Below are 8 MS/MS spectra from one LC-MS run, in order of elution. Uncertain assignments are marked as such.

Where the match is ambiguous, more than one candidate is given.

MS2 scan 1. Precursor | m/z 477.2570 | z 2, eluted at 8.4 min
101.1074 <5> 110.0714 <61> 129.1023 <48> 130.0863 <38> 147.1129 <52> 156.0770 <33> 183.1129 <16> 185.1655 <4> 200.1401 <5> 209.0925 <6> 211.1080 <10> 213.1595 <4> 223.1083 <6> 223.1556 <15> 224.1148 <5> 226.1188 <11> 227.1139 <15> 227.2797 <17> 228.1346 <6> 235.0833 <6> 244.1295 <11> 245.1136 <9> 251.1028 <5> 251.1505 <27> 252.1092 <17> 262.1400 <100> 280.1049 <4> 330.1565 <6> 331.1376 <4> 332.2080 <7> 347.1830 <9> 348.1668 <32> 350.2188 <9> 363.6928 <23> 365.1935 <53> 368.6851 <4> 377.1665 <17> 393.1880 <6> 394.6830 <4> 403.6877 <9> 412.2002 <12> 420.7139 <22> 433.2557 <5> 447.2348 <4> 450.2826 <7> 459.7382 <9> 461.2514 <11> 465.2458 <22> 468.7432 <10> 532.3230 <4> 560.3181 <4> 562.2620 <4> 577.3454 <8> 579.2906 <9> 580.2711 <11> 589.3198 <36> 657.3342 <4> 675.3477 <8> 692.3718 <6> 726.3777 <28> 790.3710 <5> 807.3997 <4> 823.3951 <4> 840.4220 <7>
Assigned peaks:
- imm. K, 101.1074
- imm. H, 110.0714
- y1-H2O, 129.1023
- y1-NH3, 130.0863
- y1, 147.1129
- int. LV-CO, 185.1655
- a2, 200.1401
- b2-NH3, 211.1080
- int. LV, 213.1595
- int. HL-CO, 223.1556
- int. NH-CO, 224.1148
- b2, 228.1346
- y2-H2O, 244.1295
- y2-NH3, 245.1136
- int. HL, 251.1505
- int. NH, 252.1092
- y2, 262.1400
- b3-H2O, 347.1830
- b3-NH3, 348.1668
- int. HLV, 350.2188
- y6++, 363.6928
- b3, 365.1935
- y3, 377.1665
- y7-NH3++, 412.2002
- y7++, 420.7139
- b4-NH3, 461.2514
- int. HLVD, 465.2458
- prec-NH3++, 468.7432
- b5-NH3, 560.3181
- b5, 577.3454
- y5, 589.3198
- b6-NH3, 675.3477
- b6, 692.3718
- y6, 726.3777
- b7-NH3, 790.3710
- b7, 807.3997
- y7-NH3, 823.3951
- y7, 840.4220
Peptide matches:
* LNHLVDDK (0.99)
Matched intensity: 78%; Cleavages seen: 6 of 7

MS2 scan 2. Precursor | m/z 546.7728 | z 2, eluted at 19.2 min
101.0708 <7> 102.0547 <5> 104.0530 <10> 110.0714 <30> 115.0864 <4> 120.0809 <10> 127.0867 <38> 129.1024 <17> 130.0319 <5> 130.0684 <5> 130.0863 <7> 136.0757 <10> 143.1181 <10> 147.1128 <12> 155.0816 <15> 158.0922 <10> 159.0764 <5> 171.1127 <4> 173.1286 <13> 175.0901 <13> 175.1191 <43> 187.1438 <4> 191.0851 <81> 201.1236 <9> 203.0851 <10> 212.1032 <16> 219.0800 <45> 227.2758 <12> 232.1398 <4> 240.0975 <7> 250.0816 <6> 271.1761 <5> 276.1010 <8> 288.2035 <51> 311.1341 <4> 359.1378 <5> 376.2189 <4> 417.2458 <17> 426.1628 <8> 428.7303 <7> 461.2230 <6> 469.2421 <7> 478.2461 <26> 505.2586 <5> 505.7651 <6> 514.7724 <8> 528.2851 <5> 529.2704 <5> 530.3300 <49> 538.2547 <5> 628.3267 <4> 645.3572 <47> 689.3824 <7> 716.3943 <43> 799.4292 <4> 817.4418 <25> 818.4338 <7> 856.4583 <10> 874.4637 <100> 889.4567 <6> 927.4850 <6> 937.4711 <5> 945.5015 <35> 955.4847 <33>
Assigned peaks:
- imm. E, 102.0547
- imm. M, 104.0530
- b2-CH4SO, 155.0816
- y1-NH3, 158.0922
- int. GT, 159.0764
- y1, 175.1191
- a2, 191.0851
- b3-CH4SO, 212.1032
- b2, 219.0800
- y2-NH3, 271.1761
- b3, 276.1010
- y2, 288.2035
- b4-H2O, 359.1378
- y3, 417.2458
- y8-H2O++, 428.7303
- prec-CH4SO++, 514.7724
- y4, 530.3300
- prec-NH3++, 538.2547
- y5-NH3, 628.3267
- y5, 645.3572
- y6, 716.3943
- y7-H2O, 799.4292
- y7, 817.4418
- y8-H2O, 856.4583
- y8, 874.4637
- y9-H2O, 927.4850
- y9, 945.5015
Peptide matches:
* M[+15.9949]AGTADIEIR (0.99)
Matched intensity: 64%; Cleavages seen: 9 of 9

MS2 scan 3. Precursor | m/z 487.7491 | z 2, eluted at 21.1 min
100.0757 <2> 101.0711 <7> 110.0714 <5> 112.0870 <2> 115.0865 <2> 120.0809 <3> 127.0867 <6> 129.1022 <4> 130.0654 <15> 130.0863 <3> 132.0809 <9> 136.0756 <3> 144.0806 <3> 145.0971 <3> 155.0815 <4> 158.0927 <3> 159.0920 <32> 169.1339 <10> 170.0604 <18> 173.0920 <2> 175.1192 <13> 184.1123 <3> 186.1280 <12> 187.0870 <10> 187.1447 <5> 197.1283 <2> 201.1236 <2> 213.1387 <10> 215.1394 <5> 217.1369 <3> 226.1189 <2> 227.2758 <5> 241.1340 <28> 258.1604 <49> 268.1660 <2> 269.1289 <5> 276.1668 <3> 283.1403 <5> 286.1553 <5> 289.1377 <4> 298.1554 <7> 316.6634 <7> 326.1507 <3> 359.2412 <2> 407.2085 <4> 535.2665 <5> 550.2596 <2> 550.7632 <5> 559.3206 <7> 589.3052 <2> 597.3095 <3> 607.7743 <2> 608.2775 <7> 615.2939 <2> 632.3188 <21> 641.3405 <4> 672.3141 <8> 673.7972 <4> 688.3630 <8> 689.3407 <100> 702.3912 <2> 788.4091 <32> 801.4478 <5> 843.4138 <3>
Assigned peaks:
- imm. Q, 101.0711
- imm. R-NH3, 112.0870
- int. GP-CO, 127.0867
- int. GP, 155.0815
- y1-NH3, 158.0927
- imm. W, 159.0920
- y1, 175.1192
- int. PQ, 226.1189
- a2, 258.1604
- y2, 276.1668
- int. GPQ, 283.1403
- b2, 286.1553
- y5++, 316.6634
- y3, 407.2085
- y4, 535.2665
- y5-NH3, 615.2939
- y5, 632.3188
- y6-NH3, 672.3141
- y6, 689.3407
- y7, 788.4091
Peptide matches:
* WVGPQMTR (0.99)
Matched intensity: 56%; Cleavages seen: 7 of 7

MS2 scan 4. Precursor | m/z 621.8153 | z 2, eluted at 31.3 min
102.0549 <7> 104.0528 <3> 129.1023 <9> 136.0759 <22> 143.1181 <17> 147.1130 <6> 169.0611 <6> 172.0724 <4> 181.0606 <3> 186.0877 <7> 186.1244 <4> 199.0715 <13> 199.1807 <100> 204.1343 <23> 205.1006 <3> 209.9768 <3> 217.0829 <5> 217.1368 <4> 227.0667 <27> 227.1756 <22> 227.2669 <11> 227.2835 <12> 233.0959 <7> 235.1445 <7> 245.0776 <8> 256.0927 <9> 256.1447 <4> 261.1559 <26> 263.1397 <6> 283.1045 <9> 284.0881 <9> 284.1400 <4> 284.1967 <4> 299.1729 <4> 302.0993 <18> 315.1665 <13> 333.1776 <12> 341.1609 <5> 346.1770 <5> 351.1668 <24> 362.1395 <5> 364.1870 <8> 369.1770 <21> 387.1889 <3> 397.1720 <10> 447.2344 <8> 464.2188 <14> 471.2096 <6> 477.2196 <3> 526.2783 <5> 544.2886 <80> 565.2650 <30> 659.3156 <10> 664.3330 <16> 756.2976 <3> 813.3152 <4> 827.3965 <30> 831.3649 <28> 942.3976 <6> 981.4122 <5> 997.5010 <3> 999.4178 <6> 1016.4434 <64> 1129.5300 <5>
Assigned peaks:
- y1-H2O, 129.1023
- y1, 147.1130
- int. GQ, 186.0877
- y2-H2O, 186.1244
- a2, 199.1807
- y2, 204.1343
- b2, 227.1756
- int. PW-CO, 256.1447
- y3, 261.1559
- int. PW, 284.1400
- b3, 284.1967
- int. IGQ, 299.1729
- int. PWG, 341.1609
- y4, 447.2344
- y9-H2O++, 471.2096
- y5, 544.2886
- y11++, 565.2650
- y6, 659.3156
- y8, 831.3649
- y9-NH3, 942.3976
- y10-NH3, 999.4178
- y10, 1016.4434
- y11, 1129.5300
Peptide matches:
* LIGQGDDPWGGK (0.90)
Matched intensity: 54%; Cleavages seen: 10 of 11
Likely interfering peptide: EDGIYVTMEGK (2+, m/z 621.29): b2 245.0776, b3 302.0993, y3 333.1776, y4 464.2188, y6 664.3330, y7 827.3965, y9 997.5010

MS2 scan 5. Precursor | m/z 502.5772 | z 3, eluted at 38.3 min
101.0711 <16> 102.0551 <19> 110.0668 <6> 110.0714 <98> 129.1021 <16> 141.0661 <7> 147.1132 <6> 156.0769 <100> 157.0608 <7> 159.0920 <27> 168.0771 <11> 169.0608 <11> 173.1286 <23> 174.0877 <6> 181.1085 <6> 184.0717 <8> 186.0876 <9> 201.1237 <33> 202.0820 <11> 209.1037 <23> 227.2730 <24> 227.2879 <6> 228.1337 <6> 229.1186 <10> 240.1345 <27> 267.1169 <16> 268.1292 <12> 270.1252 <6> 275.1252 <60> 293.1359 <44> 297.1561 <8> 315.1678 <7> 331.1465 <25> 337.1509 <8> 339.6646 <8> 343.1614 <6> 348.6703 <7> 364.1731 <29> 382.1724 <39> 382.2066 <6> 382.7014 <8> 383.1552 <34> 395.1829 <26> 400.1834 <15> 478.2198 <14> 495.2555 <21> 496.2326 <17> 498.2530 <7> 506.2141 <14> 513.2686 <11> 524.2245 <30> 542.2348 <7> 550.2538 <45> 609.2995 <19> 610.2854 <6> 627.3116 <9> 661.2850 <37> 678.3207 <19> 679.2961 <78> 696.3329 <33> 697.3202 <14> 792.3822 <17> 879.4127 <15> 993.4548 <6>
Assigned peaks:
- a1, 101.0711
- imm. E, 102.0551
- imm. H, 110.0714
- y1, 156.0769
- imm. W, 159.0920
- b2-H2O, 168.0771
- b2-NH3, 169.0608
- int. SI-CO, 173.1286
- int. NS-CO, 174.0877
- int. AH-CO, 181.1085
- int. NS-H2O, 184.0717
- b2, 186.0876
- int. SI, 201.1237
- int. NS, 202.0820
- int. AH, 209.1037
- int. LN, 228.1337
- int. DL, 229.1186
- b3-NH3, 268.1292
- y2-H2O, 275.1252
- y2, 293.1359
- int. LNS-H2O, 297.1561
- int. LNS, 315.1678
- y5-H2O++, 331.1465
- int. DLN, 343.1614
- y3, 364.1731
- b4-H2O, 382.1724
- b4-NH3, 383.1552
- int. WAH, 395.1829
- b4, 400.1834
- b5-H2O, 495.2555
- b5, 513.2686
- int. EWAH, 524.2245
- y4, 550.2538
- b6-H2O, 609.2995
- b6-NH3, 610.2854
- b6, 627.3116
- y5-H2O, 661.2850
- y5, 679.2961
- b7-H2O, 696.3329
- b7-NH3, 697.3202
- y6, 792.3822
- y7, 879.4127
- y8, 993.4548
Peptide matches:
* QGVDLNSIEWAHH (0.99)
Matched intensity: 82%; Cleavages seen: 10 of 12

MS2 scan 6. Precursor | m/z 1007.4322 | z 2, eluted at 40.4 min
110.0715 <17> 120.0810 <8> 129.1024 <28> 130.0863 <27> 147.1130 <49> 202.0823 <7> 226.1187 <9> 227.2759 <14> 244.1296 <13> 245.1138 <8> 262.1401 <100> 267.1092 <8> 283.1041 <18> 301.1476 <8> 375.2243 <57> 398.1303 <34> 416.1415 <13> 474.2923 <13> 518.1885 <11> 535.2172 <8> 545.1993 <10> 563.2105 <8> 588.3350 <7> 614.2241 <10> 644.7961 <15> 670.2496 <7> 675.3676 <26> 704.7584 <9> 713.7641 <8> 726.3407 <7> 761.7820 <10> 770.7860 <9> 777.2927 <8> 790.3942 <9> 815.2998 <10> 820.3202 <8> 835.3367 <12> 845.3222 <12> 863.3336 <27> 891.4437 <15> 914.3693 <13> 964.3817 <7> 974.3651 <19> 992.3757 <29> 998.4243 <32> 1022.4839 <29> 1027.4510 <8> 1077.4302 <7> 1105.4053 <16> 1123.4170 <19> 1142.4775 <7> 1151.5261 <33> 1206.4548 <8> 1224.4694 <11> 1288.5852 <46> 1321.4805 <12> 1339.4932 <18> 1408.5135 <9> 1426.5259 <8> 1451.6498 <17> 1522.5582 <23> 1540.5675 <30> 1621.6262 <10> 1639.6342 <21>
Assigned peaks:
- imm. H, 110.0715
- imm. F, 120.0810
- y1-H2O, 129.1024
- y1-NH3, 130.0863
- y1, 147.1130
- int. SN, 202.0823
- y2-H2O, 244.1296
- y2-NH3, 245.1138
- y2, 262.1401
- int. HE, 267.1092
- b3-H2O, 283.1041
- y3, 375.2243
- b4-H2O, 398.1303
- b4, 416.1415
- y4, 474.2923
- a5, 535.2172
- b5-H2O, 545.1993
- b5, 563.2105
- y5, 588.3350
- y11++, 644.7961
- b11++, 670.2496
- y6, 675.3676
- b12-H2O++, 704.7584
- b12++, 713.7641
- b13-H2O++, 761.7820
- b13++, 770.7860
- y7, 790.3942
- b14++, 820.3202
- a7, 835.3367
- b7-H2O, 845.3222
- b7, 863.3336
- y8, 891.4437
- a8, 964.3817
- b8-H2O, 974.3651
- b8, 992.3757
- prec-H2O++, 998.4243
- y9, 1022.4839
- b9-H2O, 1105.4053
- b9, 1123.4170
- y10, 1151.5261
- b10-H2O, 1206.4548
- b10, 1224.4694
- y11, 1288.5852
- b11-H2O, 1321.4805
- b11, 1339.4932
- b12-H2O, 1408.5135
- b12, 1426.5259
- y12, 1451.6498
- b13-H2O, 1522.5582
- b13, 1540.5675
- b14-H2O, 1621.6262
- b14, 1639.6342
Peptide matches:
* EGNDFYHEMTDSNVIDK (0.50)
* EGNDFYHEMTDSNVLDK (0.50)
These differ only by I and L, which have the same mass.

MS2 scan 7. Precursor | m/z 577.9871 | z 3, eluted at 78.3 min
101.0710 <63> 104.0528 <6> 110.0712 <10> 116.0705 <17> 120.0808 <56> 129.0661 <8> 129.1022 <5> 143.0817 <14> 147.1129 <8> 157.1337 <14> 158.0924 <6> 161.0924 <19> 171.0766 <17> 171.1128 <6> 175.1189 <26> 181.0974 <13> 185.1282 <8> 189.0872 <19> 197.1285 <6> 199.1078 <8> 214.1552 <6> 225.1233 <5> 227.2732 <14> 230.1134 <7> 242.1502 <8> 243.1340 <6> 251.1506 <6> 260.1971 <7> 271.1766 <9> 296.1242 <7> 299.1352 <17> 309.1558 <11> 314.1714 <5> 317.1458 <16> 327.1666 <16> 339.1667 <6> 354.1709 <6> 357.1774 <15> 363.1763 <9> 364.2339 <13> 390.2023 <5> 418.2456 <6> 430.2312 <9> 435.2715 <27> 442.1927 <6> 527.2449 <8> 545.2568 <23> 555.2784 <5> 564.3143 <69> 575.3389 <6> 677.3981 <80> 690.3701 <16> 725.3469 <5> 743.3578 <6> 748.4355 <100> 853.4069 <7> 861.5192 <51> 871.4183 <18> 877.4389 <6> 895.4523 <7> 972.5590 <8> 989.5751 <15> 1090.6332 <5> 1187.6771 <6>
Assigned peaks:
- imm. Q, 101.0710
- imm. F, 120.0808
- int. LA-CO, 157.1337
- y1-NH3, 158.0924
- a2, 161.0924
- b2-H2O, 171.0766
- int. PT-CO, 171.1128
- y1, 175.1189
- int. PT-H2O, 181.0974
- int. LA, 185.1282
- b2, 189.0872
- int. PT, 199.1078
- int. QL-CO, 214.1552
- int. IE-H2O, 225.1233
- int. TQ, 230.1134
- int. QL, 242.1502
- int. IE, 243.1340
- y2-NH3, 271.1766
- b3-H2O, 299.1352
- int. PTQ-H2O, 309.1558
- int. AIE, 314.1714
- b3, 317.1458
- int. PTQ, 327.1666
- int. QLD, 357.1774
- int. IEF, 390.2023
- y3-NH3, 418.2456
- b4, 430.2312
- y3, 435.2715
- int. DPTQ, 442.1927
- b5-H2O, 527.2449
- b5, 545.2568
- y4, 564.3143
- y5, 677.3981
- b7-H2O, 725.3469
- b7, 743.3578
- y6, 748.4355
- b8-H2O, 853.4069
- y7, 861.5192
- b8, 871.4183
- y8-NH3, 972.5590
- y8, 989.5751
- y9, 1090.6332
- y10, 1187.6771
Peptide matches:
* STQLDPTQLAIEFLR (0.90)
Matched intensity: 82%; Cleavages seen: 12 of 14
Likely interfering peptide: IIHLTDDSFDTDVLK (3+, m/z 577.97): y1 147.1129, y2 260.1971, b3 364.2339, y5 575.3389, y6 690.3701, b8 895.4523

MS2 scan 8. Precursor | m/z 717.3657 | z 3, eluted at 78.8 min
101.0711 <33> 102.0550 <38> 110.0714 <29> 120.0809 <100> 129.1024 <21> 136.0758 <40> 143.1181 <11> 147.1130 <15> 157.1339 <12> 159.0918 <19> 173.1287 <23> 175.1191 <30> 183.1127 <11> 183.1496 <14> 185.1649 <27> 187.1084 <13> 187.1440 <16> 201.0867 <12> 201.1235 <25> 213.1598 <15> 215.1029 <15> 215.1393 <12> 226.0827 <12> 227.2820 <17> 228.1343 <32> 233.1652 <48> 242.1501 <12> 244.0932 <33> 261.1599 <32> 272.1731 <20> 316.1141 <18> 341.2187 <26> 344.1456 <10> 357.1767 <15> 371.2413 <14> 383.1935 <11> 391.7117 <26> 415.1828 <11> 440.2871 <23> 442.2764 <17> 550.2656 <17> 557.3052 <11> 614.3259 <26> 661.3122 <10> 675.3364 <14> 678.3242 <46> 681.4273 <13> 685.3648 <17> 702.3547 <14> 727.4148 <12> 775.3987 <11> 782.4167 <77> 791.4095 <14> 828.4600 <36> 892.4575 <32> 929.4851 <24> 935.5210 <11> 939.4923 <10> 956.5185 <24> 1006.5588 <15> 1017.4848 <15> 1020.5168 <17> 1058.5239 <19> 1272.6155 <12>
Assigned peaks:
- imm. Q, 101.0711
- imm. E, 102.0550
- imm. F, 120.0809
- y1, 175.1191
- a2, 233.1652
- b2, 261.1599
- int. DEA, 316.1141
- int. VDE, 344.1456
- int. NEL, 357.1767
- int. VDEA, 415.1828
- y4, 550.2656
- y5-CH4SO, 614.3259
- b6, 675.3364
- y5, 678.3242
- y6-CH4SO, 727.4148
- y6, 791.4095
- y7-CH4SO, 828.4600
- y7, 892.4575
- y8-CH4SO, 956.5185
- b9, 1017.4848
- y8, 1020.5168
Peptide matches:
* IFVDEAVNELQTIQDM[+15.9949]LR (0.99)
Matched intensity: 42%; Cleavages seen: 9 of 17
Likely interfering peptide: IVQVIGAVVDVEFPQDAVPR (3+, m/z 717.73): b2 213.1598, y2 272.1731, b3 341.2187, y3 371.2413, b4 440.2871, y4 442.2764, y5 557.3052, b7 681.4273, y6 685.3648, y7 782.4167, y8 929.4851, y9 1058.5239, y11 1272.6155

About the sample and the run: enzyme=trypsin. Fragmentation = HCD.